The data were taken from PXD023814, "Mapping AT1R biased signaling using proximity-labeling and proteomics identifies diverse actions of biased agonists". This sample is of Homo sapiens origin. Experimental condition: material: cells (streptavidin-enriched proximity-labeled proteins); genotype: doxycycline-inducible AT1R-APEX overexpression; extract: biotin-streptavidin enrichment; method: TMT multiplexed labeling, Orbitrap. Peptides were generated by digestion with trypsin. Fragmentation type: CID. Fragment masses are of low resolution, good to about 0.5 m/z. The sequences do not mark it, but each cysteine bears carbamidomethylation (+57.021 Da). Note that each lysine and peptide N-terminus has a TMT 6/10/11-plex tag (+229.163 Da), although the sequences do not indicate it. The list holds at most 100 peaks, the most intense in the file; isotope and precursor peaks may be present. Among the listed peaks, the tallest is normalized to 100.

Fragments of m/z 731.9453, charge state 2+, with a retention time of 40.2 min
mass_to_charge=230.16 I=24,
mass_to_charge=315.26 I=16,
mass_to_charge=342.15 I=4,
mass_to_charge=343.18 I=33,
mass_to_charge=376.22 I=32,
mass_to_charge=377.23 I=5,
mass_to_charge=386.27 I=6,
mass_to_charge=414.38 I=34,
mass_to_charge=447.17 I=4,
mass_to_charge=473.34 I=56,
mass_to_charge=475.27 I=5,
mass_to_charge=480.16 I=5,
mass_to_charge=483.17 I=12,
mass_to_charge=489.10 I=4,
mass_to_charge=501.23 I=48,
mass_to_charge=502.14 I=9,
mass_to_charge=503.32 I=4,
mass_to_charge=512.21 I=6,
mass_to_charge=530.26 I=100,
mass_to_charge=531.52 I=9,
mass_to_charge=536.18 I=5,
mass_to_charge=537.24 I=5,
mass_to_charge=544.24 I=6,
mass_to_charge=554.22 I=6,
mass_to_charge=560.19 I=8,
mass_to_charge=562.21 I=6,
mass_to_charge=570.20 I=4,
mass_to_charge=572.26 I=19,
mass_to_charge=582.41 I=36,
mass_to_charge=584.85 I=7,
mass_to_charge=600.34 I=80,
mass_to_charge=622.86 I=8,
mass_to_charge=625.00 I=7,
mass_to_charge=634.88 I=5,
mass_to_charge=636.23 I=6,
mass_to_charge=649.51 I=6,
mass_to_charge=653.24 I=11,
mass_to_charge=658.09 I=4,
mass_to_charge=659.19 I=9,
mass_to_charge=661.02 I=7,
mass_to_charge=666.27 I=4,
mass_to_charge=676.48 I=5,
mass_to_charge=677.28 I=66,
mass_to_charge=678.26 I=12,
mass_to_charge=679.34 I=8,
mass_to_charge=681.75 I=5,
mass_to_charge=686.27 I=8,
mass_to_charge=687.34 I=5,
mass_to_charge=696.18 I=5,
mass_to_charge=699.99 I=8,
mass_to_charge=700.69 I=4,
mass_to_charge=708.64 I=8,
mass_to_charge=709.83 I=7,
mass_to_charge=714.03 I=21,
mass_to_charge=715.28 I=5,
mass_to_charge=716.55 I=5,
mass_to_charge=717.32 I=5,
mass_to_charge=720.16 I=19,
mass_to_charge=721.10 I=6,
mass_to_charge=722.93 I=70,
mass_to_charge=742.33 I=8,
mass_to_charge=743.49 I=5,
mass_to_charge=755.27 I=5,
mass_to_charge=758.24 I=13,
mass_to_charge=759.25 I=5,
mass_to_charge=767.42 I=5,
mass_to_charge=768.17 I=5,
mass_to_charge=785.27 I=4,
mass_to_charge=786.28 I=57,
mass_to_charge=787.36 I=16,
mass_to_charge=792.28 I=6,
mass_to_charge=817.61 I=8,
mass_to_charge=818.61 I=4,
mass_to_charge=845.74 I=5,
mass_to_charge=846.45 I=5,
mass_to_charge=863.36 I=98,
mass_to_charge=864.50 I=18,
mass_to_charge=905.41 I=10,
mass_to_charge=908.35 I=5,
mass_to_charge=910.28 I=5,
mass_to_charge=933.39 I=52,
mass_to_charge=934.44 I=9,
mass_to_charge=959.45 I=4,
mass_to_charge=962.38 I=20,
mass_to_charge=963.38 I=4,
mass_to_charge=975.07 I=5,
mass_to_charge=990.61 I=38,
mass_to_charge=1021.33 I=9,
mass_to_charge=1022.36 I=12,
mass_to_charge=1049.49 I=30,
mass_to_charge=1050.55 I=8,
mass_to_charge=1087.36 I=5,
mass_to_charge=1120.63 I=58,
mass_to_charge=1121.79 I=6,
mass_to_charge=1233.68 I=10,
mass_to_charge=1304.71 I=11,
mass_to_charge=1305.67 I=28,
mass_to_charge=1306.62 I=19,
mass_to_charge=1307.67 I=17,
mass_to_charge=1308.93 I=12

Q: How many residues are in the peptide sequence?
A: The peptide has 9 residues.

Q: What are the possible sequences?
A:
1. IASVWFGPK [very strong, 99%]

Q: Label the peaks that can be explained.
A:
- 315.26: a1
- 343.18: b1
- 376.22: y1
- 377.23: y1 isotope
- 386.27: a2
- 414.38: b2
- 473.34: y2 or a3
- 483.17: b3-H2O
- 501.23: b3
- 502.14: b3 isotope
- 512.21: y3-H2O
- 530.26: y3
- 572.26: a4
- 600.34: b4
- 677.28: y4
- 678.26: y4 isotope
- 722.93: p-H2O++
- 786.28: b5
- 787.36: b5 isotope
- 846.45: y5-NH3
- 863.36: y5
- 864.50: y5 isotope
- 905.41: a6
- 933.39: b6
- 934.44: b6 isotope
- 962.38: y6
- 963.38: y6 isotope
- 990.61: b7
- 1049.49: y7
- 1050.55: y7 isotope
- 1120.63: y8
- 1121.79: y8 isotope

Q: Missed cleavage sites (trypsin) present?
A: There are none.

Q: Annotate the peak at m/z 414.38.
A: m/z 414.38 is labelled b2, which refers to the first 2 residues (IA), charge 1+.

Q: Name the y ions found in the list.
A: y1, y3, y4, y5, y6, y7 and y8.